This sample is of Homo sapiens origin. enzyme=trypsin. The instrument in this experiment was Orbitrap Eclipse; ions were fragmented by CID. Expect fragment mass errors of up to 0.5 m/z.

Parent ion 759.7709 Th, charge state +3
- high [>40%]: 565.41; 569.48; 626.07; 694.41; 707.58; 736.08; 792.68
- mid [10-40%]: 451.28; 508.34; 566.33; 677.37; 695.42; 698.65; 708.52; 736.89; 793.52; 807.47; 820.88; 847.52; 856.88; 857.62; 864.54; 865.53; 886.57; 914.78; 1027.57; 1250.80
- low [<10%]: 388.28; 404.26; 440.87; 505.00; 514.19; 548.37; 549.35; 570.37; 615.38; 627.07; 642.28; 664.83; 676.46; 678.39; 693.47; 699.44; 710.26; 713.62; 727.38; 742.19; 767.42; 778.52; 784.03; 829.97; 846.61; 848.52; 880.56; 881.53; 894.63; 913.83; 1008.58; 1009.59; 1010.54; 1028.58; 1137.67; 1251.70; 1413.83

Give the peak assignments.
451.28 is y1; 565.41 is y2; 694.41 is y3; 807.47 is y4; 864.54 is y5; 1027.57 is y6; 404.26 is b1; 767.42 is b4; 880.56 is b5; 1008.58 is b6; 1137.67 is b7; 569.48 is b7²⁺; 1250.80 is b8; 626.07 is b8²⁺; 1413.83 is b9; 707.58 is b9²⁺; 736.08 is b10²⁺; 792.68 is b11²⁺; 856.88 is b12²⁺; 548.37 is y2-NH3; 676.46 is y3-H2O; 677.37 is y3-NH3; 847.52 is y5-NH3; 1009.59 is y6-H2O; 698.65 is b9-H2O²⁺; 727.38 is b10-H2O²⁺ or b10-NH3²⁺; 549.35 is y2-NH3 M+1; 566.33 is y2 M+1; 678.39 is y3-NH3 M+1; 695.42 is y3 M+1; 865.53 is y5 M+1; 881.53 is b5 M+1; 1028.58 is y6 M+1; 1251.70 is b8 M+1

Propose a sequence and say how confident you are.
{"(+304.21)-VSYLLQEIYGIENK(+304.21)": "almost certain"}

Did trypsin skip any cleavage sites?
There are none.